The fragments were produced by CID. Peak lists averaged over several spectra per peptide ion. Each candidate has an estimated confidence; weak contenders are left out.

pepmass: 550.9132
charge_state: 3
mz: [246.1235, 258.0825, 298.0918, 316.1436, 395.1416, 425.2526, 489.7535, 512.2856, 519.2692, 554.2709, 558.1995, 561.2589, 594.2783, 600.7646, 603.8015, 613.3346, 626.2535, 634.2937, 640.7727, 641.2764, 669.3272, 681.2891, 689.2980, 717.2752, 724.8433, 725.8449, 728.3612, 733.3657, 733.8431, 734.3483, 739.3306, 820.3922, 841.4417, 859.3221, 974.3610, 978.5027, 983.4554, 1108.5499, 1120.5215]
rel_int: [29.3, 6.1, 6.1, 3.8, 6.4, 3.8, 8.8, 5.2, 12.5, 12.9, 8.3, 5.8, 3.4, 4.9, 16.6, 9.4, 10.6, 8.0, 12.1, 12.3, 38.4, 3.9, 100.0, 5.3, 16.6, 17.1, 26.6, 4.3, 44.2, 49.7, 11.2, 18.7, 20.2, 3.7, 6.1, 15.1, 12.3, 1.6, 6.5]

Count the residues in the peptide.
14 residues long.

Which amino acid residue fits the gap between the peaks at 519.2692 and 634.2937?
A difference of 115.0245 is observed; it matches aspartate (D), residue mass 115.0269.

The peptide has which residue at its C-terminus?
Lysine (K).

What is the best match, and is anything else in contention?
1. C(+57.02)IPC(+57.02)HYSVDDLSGK (near certain)

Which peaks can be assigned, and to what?
246.1235 a2, 316.1436 internal DLS, 395.1416 internal PC(+57.02)H, 519.2692 y5, 558.1995 internal PC(+57.02)HY, 634.2937 y6, 640.7727 y11²⁺, 641.2764 y11²⁺+i, 689.2980 y12²⁺, 733.3657 y7, 820.3922 y8, 983.4554 y9

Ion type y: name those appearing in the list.
y5, y6, y7, y8, y9, y11 and y12.

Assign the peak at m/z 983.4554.
The signal at m/z 983.4554 is annotated y9: the last 9 residues (YSVDDLSGK), charge 1+.

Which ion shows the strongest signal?
It is y12²⁺ at m/z 689.2980: the last 12 residues (PCHYSVDDLSGK), charge 2+.